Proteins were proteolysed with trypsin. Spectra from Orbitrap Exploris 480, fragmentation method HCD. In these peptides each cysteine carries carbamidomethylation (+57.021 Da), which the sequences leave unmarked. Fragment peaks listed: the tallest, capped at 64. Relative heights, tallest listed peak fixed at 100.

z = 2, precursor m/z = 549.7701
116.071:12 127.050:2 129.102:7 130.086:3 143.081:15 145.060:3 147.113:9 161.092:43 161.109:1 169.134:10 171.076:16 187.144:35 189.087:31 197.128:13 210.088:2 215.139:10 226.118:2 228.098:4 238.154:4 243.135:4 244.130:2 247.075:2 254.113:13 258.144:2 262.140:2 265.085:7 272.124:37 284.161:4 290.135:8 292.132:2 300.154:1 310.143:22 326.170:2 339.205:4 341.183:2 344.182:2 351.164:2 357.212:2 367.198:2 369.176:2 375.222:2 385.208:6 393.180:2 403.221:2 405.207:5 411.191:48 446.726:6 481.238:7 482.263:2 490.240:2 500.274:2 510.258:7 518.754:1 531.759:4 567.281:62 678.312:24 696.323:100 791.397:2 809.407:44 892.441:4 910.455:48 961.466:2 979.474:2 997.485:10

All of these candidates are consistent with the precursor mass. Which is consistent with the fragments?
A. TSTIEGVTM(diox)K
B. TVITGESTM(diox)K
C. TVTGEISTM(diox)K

Result: A, TSTIEGVTM(diox)K.

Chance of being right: 0.90
Interpreted peaks:
y1-18 129.10
y1-17 130.09
y1 147.11
a2 161.09
b2-18 171.08
TI-28 internal 187.14
b2 189.09
TI-18 internal 197.13
TI internal 215.14
IE internal 243.14
TM(diox)-18 internal 247.08
GVT internal 258.14
a3 262.14
TM(diox) internal 265.09
b3-18 272.12
b3 290.14
y2-18 292.13
IEG internal 300.15
y2 310.14
TIE-18 internal 326.17
TIE internal 344.18
a4 375.22
b4-18 385.21
y3-18 393.18
b4 403.22
y7^2+ 405.21
y3 411.19
y8-18^2+ 446.73
y9-18^2+ 490.24
y4 510.26
y5 567.28
y6-18 678.31
y6 696.32
y7-18 791.40
y7 809.41
y8-18 892.44
y8 910.46
y9-18 979.47
y9 997.49